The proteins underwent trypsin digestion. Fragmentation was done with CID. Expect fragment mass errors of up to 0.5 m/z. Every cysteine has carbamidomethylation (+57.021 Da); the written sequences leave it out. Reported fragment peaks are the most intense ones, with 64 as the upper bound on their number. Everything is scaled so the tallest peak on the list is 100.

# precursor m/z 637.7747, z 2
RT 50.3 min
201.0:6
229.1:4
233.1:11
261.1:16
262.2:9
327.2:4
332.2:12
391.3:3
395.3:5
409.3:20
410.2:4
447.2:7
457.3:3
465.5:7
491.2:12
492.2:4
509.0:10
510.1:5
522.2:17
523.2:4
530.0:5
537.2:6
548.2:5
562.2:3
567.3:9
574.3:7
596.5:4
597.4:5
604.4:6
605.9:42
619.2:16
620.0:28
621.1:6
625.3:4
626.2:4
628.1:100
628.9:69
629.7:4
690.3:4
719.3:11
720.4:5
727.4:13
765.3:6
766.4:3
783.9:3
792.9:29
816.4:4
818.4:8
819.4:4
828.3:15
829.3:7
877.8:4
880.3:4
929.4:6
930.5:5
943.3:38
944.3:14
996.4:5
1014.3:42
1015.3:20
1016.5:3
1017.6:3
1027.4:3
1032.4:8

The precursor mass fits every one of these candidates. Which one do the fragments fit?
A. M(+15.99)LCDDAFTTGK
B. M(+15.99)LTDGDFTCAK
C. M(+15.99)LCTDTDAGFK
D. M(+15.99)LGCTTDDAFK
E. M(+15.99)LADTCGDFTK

E; M(+15.99)LADTCGDFTK. Match counts for b and y ions: 2 for A, 4 for B, 4 for C, 2 for D and 14 for E.

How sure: 99%
What each peak is: 395.3 y3; 567.3 y5; 727.4 y6; 828.3 y7; 943.3 y8; 1014.3 y9; 261.1 b2; 332.2 b3; 447.2 b4; 548.2 b5; 765.3 b7; 880.3 b8; 1027.4 b9; 996.4 y9-H2O; 690.3 b6-H2O; 233.1 a2; 766.4 b7 iso1; 829.3 y7 iso1; 944.3 y8 iso1; 1015.3 y9 iso1